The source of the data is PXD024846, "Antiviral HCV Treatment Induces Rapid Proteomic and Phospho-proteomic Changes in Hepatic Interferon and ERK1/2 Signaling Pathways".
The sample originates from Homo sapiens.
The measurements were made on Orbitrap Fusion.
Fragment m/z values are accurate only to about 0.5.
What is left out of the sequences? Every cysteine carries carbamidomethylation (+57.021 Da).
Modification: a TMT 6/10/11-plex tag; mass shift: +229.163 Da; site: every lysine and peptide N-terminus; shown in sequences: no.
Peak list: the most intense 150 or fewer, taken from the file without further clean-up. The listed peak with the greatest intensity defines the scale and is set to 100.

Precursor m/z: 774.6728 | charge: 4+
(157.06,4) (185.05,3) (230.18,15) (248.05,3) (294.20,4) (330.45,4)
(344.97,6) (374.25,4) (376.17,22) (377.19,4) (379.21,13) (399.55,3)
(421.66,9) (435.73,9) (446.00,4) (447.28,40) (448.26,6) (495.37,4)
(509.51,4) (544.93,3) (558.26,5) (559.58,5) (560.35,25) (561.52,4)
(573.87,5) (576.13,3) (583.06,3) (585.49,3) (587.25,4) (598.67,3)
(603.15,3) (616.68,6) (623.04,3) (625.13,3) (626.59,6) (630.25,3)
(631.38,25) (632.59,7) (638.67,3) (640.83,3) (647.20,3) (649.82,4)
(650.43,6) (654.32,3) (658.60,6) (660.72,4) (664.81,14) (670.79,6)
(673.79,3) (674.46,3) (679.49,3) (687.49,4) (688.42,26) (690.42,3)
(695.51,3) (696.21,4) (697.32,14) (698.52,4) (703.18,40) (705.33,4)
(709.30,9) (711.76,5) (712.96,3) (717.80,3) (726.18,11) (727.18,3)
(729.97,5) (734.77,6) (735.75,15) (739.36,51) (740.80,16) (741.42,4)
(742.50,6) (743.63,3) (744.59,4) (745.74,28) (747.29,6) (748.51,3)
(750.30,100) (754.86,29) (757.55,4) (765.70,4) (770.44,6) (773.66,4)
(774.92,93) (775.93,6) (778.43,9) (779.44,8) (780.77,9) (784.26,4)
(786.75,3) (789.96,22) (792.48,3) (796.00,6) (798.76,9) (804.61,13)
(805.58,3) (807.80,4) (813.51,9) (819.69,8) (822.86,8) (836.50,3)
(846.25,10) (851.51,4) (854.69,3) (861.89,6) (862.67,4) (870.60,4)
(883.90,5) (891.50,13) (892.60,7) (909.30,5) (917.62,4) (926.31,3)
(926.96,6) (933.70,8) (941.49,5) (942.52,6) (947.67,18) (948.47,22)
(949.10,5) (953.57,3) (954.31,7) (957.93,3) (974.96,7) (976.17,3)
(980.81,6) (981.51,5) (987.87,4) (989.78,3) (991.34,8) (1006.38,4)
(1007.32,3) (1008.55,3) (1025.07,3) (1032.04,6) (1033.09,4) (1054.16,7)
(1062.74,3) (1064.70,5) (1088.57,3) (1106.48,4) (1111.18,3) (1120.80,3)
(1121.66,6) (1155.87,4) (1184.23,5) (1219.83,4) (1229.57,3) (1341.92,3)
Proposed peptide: KTS[Phospho]LFEEDKEDDLFAIAK
Conf.: 90%
Next best: KT[Phospho]SLFEEDKEDDLFAIAK [5%]
Too few site-determining ions to place the modification firmly.
Molecular formula: C126[13C]16H228N25[15N]4O44P
Monoisotopic mass: 3094.6651 Da
Precursor error: -1.0 ppm
Explained intensity: 36%
Protein: WASH complex subunit 2C (WASHC2C, Q9Y4E1)
Protein positions: 661-678
Protein's organism: Homo sapiens
Residues whose order the peaks leave open: K1-T2, S3-D8, K9-D11
Marked peaks, taking the likeliest candidate: 376.17 y1, 447.28 y2, 560.35 y3, 631.38 y4, 778.43 y5, 891.50 y6, 804.61 y10^2, 688.42 b2, 697.32 b11^3, 846.25 b15^3, 379.21 b3-H3PO4^2, 870.60 b4-H3PO4, 435.73 b4-H3PO4^2, 664.81 b11-H3PO4^3, 1054.16 b12-H3PO4^2, 703.18 b12-H3PO4^3, 1184.23 b14-H3PO4^2, 789.96 b14-H3PO4^3, 735.75 b12^3 or b8-H2O^2, 750.30 prec-H3PO4^4, 377.19 y1 13C, 448.26 y2 13C, 561.52 y3 13C, 892.60 y6 13C